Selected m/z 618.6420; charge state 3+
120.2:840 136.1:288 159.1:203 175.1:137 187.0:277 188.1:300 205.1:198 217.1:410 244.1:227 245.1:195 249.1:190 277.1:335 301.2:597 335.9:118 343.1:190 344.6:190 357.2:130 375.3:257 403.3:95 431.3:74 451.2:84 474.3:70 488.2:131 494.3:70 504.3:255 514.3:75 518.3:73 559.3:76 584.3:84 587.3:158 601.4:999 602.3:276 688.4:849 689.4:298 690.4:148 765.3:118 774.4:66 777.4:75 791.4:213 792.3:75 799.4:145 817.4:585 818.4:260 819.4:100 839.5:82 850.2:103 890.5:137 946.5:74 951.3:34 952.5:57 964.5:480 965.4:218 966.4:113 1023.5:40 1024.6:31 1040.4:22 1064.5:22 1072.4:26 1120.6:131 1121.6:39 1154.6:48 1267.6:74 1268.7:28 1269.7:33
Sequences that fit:
#1 MIDQVFGVFESPELSR, 0.99
Modifications: none
Elemental formula: C83H128N20O26S
Precursor error: +0.7 ppm
Cleavages seen: 11 of 15
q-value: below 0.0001
Source protein: Centrosomal protein of 170 kDa protein B (Cep170b, Q80U49)
Location: 585-600
Observed mass: 1852.904 Da
Assigned peaks: 601.4 [y5]; 688.4 [y6]; 120.2 [imm. F]; 301.2 [y5(2+)]; 817.4 [y7]; 964.5 [y8]; 217.1 [a2]; 188.1 [y3(2+)]; 689.4 [y6 M+1]; 602.3 [y5 M+1]; 818.4 [y7 M+1]; 375.3 [y3]; 504.3 [y4]; 965.4 [y8 M+1]; 791.4 [b7]; 587.3 [b5]; 799.4 [y7-18]; 175.1 [y1]; 890.5 [b8]; 1120.6 [y10]; 488.2 [b4]; 357.2 [y3-18]; 559.3 [a5]; 792.3 [b7 M+1]; 946.5 [y8-18]; 1267.6 [y11]; 774.4 [b7-17]; 1121.6 [y10 M+1]; 1268.7 [y11 M+1]

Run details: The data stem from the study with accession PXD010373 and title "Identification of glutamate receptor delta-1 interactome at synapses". In terms of species, the sample is from Mus musculus. Sample conditions: strain: Swiss; material: brain synaptic membrane fraction; time: postnatal day 15; extract: immunoprecipitation, on-bead tryptic digest. Digestion protease: trypsin. The peptide ions were fragmented by HCD; the mass spectrometer was Orbitrap Fusion Lumos. MS2 resolution: low (0.5 m/z tolerance).